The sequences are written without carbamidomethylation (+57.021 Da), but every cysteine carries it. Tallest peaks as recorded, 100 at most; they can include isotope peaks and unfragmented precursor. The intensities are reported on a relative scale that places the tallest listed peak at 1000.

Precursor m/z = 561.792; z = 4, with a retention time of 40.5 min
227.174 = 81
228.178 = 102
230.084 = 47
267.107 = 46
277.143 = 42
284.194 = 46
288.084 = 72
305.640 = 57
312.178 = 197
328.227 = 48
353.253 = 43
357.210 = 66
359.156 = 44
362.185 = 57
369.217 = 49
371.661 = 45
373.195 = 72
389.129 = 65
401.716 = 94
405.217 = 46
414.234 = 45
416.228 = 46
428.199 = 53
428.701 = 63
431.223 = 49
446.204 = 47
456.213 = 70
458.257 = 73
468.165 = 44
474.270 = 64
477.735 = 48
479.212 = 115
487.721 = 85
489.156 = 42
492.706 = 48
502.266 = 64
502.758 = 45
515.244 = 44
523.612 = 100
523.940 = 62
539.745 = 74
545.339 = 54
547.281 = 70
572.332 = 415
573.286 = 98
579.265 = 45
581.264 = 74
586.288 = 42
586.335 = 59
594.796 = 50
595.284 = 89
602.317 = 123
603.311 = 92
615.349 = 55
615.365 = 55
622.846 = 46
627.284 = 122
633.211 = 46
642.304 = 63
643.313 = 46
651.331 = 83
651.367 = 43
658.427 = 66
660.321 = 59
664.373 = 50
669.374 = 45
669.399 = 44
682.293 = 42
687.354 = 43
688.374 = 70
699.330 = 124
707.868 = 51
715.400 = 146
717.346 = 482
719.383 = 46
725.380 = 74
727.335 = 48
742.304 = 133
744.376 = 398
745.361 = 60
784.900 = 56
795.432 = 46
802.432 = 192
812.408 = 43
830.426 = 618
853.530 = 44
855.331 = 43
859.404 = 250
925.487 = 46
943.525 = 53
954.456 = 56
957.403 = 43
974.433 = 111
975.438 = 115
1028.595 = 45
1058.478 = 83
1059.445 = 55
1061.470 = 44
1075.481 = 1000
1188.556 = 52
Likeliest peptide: LDKDTSGLILITDDGDFLHR, probability 99%
PTMs: none; Chemical formula: C98H158N26O34; Calculated monoisotopic mass: 2243.1434 Da; Protein match: Pseudouridine synthase (CCNA_01915, A0A0H3C9F0); Organism: Caulobacter vibrioides; Order taken from the database: L1-K3, D4-T5, F17-L18, H19-R20
Assignments: {"1075.481": "y9", "830.426": "b8", "717.346": "b7", "572.332": "y4", "744.376": "y6", "859.404": "y7", "312.178": "y2", "802.432": "a8", "699.330": "b7-18", "479.212": "y8-17^2", "975.438": "y8 isotope", "974.433": "y8", "573.286": "b5", "487.721": "y8^2", "651.331": "y11^2", "227.174": "internal-LI", "288.084": "internal-DDG", "357.210": "b3", "389.129": "internal-TDDG", "642.304": "b6-18", "660.321": "b6", "943.525": "b9", "1188.556": "y10", "707.868": "y12^2", "594.796": "y10^2", "284.194": "internal-GLI", "925.487": "b9-18", "359.156": "internal-DKD", "687.354": "y5", "812.408": "b8-18", "957.403": "y8-17"}

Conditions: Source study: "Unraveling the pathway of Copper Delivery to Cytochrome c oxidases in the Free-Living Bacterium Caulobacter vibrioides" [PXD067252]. The biological material was derived from Caulobacter vibrioides NA1000. The sample was digested using trypsin. The instrument used was timsTOF Pro.